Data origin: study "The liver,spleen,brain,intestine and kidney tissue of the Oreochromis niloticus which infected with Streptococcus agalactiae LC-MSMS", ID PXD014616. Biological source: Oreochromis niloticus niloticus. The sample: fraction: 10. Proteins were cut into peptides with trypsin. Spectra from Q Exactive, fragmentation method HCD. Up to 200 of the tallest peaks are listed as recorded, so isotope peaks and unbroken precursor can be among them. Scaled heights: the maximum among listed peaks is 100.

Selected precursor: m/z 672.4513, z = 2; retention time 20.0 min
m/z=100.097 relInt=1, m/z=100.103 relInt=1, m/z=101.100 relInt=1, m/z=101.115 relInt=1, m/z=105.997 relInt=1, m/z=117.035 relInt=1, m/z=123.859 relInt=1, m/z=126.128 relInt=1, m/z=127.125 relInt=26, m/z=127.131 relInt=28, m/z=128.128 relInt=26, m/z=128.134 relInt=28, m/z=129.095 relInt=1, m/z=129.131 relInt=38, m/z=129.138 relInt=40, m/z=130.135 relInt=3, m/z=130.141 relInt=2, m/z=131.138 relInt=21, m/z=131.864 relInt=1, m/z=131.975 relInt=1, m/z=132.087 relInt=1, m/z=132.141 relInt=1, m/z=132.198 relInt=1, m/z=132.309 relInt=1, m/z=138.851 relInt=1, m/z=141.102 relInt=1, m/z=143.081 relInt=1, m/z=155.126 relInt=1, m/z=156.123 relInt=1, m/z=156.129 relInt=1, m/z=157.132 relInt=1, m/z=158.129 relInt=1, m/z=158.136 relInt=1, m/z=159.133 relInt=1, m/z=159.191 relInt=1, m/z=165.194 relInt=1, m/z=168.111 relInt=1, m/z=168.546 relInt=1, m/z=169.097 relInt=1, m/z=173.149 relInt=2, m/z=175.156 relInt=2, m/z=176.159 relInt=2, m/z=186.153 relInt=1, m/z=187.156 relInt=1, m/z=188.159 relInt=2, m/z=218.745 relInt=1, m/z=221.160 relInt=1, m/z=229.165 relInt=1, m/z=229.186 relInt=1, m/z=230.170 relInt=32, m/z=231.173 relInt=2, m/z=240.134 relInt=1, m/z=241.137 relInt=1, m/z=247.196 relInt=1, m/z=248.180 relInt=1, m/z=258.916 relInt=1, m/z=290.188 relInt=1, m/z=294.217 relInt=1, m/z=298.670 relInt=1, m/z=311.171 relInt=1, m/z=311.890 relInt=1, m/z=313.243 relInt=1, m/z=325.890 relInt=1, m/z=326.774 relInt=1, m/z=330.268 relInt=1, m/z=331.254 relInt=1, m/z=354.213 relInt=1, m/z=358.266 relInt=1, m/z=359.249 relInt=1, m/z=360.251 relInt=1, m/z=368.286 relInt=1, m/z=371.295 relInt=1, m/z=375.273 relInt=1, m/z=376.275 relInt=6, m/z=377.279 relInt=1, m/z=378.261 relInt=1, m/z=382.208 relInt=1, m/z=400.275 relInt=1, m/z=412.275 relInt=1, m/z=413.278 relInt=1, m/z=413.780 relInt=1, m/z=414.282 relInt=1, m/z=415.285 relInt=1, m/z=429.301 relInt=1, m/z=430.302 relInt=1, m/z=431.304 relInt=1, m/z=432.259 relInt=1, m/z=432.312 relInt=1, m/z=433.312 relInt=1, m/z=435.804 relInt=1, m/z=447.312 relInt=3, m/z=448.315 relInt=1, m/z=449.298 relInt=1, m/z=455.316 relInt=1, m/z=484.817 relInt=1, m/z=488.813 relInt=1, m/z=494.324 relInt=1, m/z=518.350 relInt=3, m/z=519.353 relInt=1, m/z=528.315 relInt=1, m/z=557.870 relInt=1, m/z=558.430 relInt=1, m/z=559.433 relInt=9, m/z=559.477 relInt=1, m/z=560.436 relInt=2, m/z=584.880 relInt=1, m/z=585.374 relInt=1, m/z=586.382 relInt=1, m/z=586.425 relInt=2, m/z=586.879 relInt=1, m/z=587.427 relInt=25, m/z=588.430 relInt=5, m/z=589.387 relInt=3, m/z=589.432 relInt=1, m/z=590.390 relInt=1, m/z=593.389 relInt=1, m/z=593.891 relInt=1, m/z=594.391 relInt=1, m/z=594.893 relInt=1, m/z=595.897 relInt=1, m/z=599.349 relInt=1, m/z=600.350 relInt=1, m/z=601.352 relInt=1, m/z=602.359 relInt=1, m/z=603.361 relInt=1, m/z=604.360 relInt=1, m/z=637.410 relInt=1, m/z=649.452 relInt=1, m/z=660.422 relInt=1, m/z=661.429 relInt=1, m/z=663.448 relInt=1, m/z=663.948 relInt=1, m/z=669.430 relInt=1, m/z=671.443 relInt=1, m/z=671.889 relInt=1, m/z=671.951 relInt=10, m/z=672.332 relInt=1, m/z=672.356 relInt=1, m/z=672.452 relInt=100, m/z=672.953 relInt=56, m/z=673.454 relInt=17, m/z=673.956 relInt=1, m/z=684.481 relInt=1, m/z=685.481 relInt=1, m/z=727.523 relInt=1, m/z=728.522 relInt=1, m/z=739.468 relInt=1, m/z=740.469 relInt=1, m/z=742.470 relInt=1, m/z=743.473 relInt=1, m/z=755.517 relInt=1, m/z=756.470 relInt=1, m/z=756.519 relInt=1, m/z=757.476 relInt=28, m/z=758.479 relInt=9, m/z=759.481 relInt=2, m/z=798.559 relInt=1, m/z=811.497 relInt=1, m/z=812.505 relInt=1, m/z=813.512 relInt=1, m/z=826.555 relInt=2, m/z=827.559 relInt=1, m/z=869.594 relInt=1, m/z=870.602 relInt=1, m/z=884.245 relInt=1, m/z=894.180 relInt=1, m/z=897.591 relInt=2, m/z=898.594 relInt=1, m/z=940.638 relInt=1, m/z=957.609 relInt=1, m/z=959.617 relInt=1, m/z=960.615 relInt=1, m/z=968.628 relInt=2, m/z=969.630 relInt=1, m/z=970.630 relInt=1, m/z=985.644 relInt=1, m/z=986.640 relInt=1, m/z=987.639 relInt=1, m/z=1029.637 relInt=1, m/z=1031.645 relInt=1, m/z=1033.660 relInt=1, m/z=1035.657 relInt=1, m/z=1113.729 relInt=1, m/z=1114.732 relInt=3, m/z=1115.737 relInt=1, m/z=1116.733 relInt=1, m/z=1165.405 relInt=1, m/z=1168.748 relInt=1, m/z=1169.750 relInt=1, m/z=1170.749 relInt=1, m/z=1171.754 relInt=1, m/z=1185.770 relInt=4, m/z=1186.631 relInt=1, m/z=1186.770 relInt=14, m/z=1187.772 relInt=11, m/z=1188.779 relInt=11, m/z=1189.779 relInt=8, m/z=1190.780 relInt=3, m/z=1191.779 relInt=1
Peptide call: (tmt)-K(tmt)PAAAAK(tmt) - 99%
Modifications: a TMT 6/10/11-plex tag on the N-terminus, a TMT 6/10/11-plex tag on K1 and a TMT 6/10/11-plex tag on K7
Intensity explained: 82%
Bonds covered: 6 of 6
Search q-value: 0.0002
Explained peaks: tag reporter at 126.128, tag reporter at 127.125, tag reporter at 127.131, tag reporter at 128.128, tag reporter at 128.134, tag reporter at 129.131, tag reporter at 129.138, tag reporter at 130.135, tag reporter at 130.141, tag reporter at 131.138, internal-PA-CO at 141.102, internal-AA at 143.081, internal-PA at 169.097, tag ion at 230.170, tag ion 13C at 231.173, internal-PAA at 240.134, internal-PAA 13C at 241.137, internal-PAAA at 311.171, y1-H2O at 358.266, y1-NH3 at 359.249, y1-NH3 13C at 360.251, y1 at 376.275, y1 13C at 377.279, internal-PAAAA at 382.208, y2-H2O at 429.301, y2 at 447.312, y2 13C at 448.315, b5++ at 449.298, b6++ at 484.817, y3 at 518.350, y3 13C at 519.353, a1 at 559.433, a1 13C at 560.436, b1 at 587.427, b1 13C at 588.430, y4 at 589.387, b1 13C2 at 589.432, y4 13C at 590.390, y5 at 660.422, y5 13C at 661.429, p-H2O++ at 663.448, p-H2O++ 13C at 663.948, p++ at 672.452, p++ 13C at 672.953, p++ 13C2 at 673.454, p++ 13C3 at 673.956, b2 at 684.481, b2 13C at 685.481, a3 at 727.523, a3 13C at 728.522, b3 at 755.517, b3 13C at 756.519, y6 at 757.476, y6 13C at 758.479, y6 13C2 at 759.481, a4 at 798.559, b4 at 826.555, b4 13C at 827.559, a5 at 869.594, a5 13C at 870.602, b5 at 897.591, b5 13C at 898.594, a6 at 940.638, b6 at 968.628, b6 13C at 969.630, b6 13C2 at 970.630